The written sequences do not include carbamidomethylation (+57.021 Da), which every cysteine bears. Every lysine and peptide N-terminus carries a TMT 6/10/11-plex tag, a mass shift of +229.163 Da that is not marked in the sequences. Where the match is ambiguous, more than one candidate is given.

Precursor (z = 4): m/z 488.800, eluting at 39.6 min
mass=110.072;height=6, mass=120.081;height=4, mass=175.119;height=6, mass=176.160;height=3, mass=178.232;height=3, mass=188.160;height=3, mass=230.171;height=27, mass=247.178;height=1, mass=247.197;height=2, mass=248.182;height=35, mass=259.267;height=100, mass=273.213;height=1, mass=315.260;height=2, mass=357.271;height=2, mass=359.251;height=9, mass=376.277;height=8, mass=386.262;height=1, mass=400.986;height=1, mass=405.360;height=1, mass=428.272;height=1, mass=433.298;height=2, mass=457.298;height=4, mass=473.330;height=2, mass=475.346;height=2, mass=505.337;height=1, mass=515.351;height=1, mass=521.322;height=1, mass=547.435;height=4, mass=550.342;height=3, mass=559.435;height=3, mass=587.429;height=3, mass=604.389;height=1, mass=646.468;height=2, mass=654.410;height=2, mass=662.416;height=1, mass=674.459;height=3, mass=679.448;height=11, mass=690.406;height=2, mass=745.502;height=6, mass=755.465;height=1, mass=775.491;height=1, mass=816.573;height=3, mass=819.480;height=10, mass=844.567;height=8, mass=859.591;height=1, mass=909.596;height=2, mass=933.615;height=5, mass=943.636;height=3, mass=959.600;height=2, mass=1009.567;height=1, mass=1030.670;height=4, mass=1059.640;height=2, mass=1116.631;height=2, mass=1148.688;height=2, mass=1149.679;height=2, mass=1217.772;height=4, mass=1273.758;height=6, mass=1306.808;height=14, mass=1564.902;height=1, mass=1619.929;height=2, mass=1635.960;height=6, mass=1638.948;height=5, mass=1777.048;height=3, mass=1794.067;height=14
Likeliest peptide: KSAVVSAGDFKR (confident)
Intensity explained: 24%
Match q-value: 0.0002
Protein: Large ribosomal subunit protein bL35 (rpmI, P55874)
Taxon: Bacillus subtilis
Neutral mass: 1951.171 Da
Peak identities:
ion	m/z
immonium F	120.08
y1	175.12
whole tag	230.17
y2-NH3	515.35
a1	559.44
b1	587.43
a2	646.47
y3-NH3	662.42
b2	674.46
y3	679.45
b3	745.50
a4	816.57
b4	844.57
b5	943.64
y7	1009.57
b6	1030.67
b9	1273.76

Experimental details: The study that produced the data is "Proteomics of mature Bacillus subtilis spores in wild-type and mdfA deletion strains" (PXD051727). Organism: Bacillus subtilis PY79. Sample conditions: strain: PY79; material: mature spores; extract: high pH reversed-phase peptide fraction; fraction: 8. Proteins were subjected to digestion with trypsin. Spectra from Orbitrap Fusion.